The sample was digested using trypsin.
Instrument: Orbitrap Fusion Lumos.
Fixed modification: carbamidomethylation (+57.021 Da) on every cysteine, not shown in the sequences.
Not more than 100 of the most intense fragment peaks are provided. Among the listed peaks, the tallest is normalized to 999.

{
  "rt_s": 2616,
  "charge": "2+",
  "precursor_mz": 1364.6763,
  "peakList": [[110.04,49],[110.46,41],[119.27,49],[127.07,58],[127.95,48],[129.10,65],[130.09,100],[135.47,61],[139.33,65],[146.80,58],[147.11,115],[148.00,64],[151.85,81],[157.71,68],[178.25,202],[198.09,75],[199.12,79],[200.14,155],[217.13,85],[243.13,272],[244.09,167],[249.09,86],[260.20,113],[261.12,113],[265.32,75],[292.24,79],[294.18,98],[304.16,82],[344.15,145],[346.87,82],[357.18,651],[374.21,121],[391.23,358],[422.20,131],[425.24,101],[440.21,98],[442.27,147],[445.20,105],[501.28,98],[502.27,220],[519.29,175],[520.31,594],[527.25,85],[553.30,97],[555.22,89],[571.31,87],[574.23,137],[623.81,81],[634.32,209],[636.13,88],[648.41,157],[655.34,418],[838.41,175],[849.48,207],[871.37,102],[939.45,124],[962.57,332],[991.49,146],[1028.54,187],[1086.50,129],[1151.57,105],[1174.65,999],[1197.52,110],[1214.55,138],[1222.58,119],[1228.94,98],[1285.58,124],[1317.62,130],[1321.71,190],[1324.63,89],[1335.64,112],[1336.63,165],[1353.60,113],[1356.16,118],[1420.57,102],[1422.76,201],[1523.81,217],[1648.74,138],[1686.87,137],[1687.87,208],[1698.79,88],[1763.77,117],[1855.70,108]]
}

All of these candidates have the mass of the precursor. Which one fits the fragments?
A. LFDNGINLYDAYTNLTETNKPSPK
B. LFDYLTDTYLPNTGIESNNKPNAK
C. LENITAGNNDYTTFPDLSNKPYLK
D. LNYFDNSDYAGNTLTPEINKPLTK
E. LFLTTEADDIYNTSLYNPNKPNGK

C
The b and y ion matches total 1 for A, 1 for B, 14 for C, 1 for D and 1 for E.

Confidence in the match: 99%
What each peak is:
1174.65  y10
357.18  b3
520.31  y4
655.34  internal-PDLSNK
962.57  y8
243.13  b2
1523.81  y13
1687.87  y14 iso1
849.48  y7
1422.76  y12
1321.71  y11
648.41  y5
1686.87  y14
374.21  internal-PYL
1356.16  parent-17^2+
147.11  y1
260.20  y2
130.09  y1-17
553.30  b5-18
571.31  b5
527.25  internal-PDLSN
129.10  y1-18
Another precursor seems to contribute: TNQTM(ox)MQDDFTNAQM(ox)TGFDQPFK, charge 2, m/z 1364.57; its peaks: y2 294.18, b3 344.15, y3 391.23, b4 445.20, y4 519.29, y5 634.32, y7 838.41, y8 939.45, y9 1086.50, y10 1214.55